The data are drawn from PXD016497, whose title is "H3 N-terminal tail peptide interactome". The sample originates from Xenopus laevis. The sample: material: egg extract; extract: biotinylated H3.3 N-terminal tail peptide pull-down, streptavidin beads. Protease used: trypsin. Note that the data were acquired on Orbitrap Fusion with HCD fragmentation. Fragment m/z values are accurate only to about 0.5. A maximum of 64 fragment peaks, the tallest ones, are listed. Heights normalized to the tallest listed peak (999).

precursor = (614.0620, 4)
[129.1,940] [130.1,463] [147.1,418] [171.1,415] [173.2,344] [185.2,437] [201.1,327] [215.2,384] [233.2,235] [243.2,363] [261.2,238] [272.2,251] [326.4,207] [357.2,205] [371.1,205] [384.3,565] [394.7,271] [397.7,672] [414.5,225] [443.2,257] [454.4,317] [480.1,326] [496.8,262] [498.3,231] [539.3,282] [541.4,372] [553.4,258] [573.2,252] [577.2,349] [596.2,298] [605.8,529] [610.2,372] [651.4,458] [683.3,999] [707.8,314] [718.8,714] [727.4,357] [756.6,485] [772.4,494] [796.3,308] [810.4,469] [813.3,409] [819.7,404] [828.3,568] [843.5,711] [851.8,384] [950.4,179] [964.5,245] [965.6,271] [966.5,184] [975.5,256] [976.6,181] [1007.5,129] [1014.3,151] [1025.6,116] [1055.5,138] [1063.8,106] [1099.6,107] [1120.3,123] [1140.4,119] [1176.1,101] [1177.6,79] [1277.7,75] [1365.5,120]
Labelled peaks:
y1 +K 147.1
y9^2+ 498.3
y13 1365.5
y13^2+ 683.3
y15^2+ +FI 813.3
b3^2+ +RLA 171.1
b5 +AE 541.4
b7 +SV 727.4
b8 +T 828.3
b9 +F 975.5
b11^2+ +IG 573.2
b8-H2O 810.4
a1 or y1-H2O 129.1
b18-H2O^2+ or b18-NH3^2+ 950.4
b9 M+1 976.6
What it could be: {"RLAAESVTFIGPDTHAIHAM(ox)GDK": "99%"}
Formula: C106H169N31O34S
Calculated mass: 2452.2169 Da
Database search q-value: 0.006
Protein match: Propionyl-CoA carboxylase alpha chain, mitochondrial (pcca.L, A0A1L8HH71)
Species: Xenopus laevis
Neutral mass: 2452.219 Da
Order taken from the database: R1-A3, A4-E5, S6-V7, P12-T14, H15-D22